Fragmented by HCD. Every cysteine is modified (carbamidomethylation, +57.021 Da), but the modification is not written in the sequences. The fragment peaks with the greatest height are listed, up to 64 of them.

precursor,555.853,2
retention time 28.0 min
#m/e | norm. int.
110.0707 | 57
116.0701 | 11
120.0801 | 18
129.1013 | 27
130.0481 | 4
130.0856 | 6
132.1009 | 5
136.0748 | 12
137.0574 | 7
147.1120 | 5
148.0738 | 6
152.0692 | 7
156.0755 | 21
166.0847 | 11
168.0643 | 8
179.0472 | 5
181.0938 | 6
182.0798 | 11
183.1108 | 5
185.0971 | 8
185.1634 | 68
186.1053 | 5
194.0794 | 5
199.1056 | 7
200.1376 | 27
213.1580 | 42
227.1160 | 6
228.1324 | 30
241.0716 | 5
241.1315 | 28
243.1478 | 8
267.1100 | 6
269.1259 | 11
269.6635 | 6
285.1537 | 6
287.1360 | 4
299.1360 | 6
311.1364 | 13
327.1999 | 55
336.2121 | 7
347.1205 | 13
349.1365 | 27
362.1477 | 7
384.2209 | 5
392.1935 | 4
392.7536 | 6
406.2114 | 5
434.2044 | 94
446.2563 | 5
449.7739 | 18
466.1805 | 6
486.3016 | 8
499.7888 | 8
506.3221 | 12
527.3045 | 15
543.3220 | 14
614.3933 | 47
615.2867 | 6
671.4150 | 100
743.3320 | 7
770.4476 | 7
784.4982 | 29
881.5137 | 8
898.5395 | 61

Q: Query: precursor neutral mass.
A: It is 1109.691 Da, since (m/z − 1.00728) × 2 gives that value.

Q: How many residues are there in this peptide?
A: 10 residues.

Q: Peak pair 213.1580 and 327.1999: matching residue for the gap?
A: The residue matching the gap of 114.0419 is asparagine (N), residue mass 114.0429.

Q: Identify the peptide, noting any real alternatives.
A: VLNLGPITRK (99%)

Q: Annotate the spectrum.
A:
129.10 y1-H2O
130.09 y1-NH3
147.11 y1
185.16 a2
200.14 LN-CO internal
213.16 b2
228.13 LN internal
285.15 NLG internal
327.20 b3
336.21 y6++
392.75 y7++
449.77 y8++
614.39 y5
671.42 y6
784.50 y7
881.51 y8-NH3
898.54 y8